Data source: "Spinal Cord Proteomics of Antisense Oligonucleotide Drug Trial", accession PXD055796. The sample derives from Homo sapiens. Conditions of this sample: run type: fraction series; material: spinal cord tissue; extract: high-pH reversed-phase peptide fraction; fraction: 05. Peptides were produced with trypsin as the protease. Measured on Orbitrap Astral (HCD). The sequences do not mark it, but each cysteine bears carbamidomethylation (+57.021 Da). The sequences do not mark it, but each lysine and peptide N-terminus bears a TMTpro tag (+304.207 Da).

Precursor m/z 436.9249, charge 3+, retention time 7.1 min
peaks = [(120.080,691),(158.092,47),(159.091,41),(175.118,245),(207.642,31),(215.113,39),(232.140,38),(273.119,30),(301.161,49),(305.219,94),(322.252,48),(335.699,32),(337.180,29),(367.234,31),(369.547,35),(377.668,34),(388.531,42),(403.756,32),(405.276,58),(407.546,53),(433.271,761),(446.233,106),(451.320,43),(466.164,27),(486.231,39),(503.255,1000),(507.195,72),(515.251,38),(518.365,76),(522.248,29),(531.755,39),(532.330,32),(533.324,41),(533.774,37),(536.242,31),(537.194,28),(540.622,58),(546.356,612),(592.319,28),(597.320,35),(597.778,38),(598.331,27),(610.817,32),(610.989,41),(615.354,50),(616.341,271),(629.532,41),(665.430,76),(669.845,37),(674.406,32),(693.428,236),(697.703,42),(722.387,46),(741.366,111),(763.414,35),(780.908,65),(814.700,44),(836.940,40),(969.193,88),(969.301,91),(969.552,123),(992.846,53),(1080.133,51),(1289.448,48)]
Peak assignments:
120.080  immonium F
158.092  y1-NH3
175.118  y1
273.119  y2-NH3
405.276  a1
433.271  b1
446.233  y4
486.231  y5-NH3
503.255  y5
518.365  a2
546.356  b2
598.331  y6-H2O
616.341  y6
665.430  a3
693.428  b3
763.414  y7
Proposed sequence: QLFLGGVDR
Probability: 0.99
Other possibilities: none
PTMs: only the fixed ones; Calculated monoisotopic mass: 1307.7522 Da; Explained intensity: 66%; Bond coverage: 6 of 8; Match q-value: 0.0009; Source protein: ADP/ATP translocase 1 (SLC25A4, P12235); Protein positions: 97-105; Precursor neutral mass: 1307.753 Da; Stretches of unproven order: G6-D8